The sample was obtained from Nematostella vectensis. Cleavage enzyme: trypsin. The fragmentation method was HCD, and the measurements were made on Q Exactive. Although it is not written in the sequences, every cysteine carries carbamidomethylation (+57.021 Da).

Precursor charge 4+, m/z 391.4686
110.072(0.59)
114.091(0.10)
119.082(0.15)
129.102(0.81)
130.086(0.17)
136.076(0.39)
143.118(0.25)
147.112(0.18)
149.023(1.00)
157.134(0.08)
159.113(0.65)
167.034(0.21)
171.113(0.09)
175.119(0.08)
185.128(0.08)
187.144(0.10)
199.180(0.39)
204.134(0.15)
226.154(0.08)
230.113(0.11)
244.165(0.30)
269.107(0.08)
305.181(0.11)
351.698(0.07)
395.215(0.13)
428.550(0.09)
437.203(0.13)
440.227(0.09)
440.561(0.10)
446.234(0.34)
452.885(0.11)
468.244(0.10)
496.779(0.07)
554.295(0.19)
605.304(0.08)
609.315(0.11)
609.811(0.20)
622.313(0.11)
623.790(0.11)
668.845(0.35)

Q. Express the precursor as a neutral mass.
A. M = (m/z − 1.00728) × 4 = 1561.845 Da.

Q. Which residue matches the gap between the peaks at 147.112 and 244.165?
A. Spacing 97.053 -> proline (P), residue mass 97.053.

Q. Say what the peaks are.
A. y1-18 = 129.102; y1-17 = 130.086; imm(Y) = 136.076; y1 = 147.112; a2 = 199.180; y2-18 = 226.154; y2 = 244.165; y11^3 = 446.234; y8^2 = 496.779; y9^2 = 554.295; y10-18^2 = 609.315; y10-17^2 = 609.811; y5 = 622.313; y11^2 = 668.845

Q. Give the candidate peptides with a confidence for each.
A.
1) LITQDKNKYNTPK - confident

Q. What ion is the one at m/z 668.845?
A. The peak at m/z 668.845 is the ion y11^2, which here means the last 11 residues (TQDKNKYNTPK), charge 2+.